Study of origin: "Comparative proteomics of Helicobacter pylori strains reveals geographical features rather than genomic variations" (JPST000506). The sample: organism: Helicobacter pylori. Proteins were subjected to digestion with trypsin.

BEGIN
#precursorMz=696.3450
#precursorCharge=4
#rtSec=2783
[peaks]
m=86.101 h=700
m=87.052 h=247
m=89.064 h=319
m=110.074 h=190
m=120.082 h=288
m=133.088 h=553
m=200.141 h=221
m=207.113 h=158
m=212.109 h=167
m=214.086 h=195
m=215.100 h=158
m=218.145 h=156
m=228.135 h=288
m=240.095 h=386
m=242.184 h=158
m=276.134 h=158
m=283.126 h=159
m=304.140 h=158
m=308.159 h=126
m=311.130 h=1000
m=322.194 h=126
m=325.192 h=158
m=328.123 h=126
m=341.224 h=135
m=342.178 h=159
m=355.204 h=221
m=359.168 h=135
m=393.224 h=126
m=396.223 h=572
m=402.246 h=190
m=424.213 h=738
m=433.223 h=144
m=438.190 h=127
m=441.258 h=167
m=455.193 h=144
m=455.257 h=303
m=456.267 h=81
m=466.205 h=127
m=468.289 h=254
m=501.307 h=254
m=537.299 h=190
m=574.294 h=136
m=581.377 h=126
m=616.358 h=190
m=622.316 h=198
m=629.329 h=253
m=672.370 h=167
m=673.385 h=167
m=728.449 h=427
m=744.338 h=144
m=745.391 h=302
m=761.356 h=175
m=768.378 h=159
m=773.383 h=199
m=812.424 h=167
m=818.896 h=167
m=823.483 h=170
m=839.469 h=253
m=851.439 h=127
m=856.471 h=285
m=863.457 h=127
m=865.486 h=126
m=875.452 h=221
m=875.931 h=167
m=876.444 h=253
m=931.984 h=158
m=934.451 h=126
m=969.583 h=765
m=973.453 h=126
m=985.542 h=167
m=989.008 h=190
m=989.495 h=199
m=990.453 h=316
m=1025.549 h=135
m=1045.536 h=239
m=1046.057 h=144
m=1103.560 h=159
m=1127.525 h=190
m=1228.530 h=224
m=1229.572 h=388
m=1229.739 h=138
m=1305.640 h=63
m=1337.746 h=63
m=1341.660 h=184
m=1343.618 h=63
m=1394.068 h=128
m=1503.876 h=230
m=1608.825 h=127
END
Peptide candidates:
1) GSSSFLNLNILTH[Carbamidomethyl]LTHNMEDVLNR (strong, 85%)
2) other (very weak, 15%)
Mods: carbamidomethylation on H13
Theoretical neutral mass: 2781.3868 Da
Matched intensity: 17%
Bonds covered: 12 of 23
Measured neutral mass: 2781.351 Da
Order not shown by the fragments: G1-N7, L14-T15, N17-M18, E19-D20, L22-R24
Ion assignments:
- y8, 990.45
- y6, 745.39
- immonium F, 120.08
- y4, 501.31
- y17++, 1045.54
- y14++, 875.45
- b3-H2O, 214.09
- y3, 402.25
- y16++, 989.01
- y9, 1127.53
- y11, 1341.66
- b20+++, 761.36
- y13++, 818.90
- y12++, 768.38
- y15++, 931.98
- y8-NH3, 973.45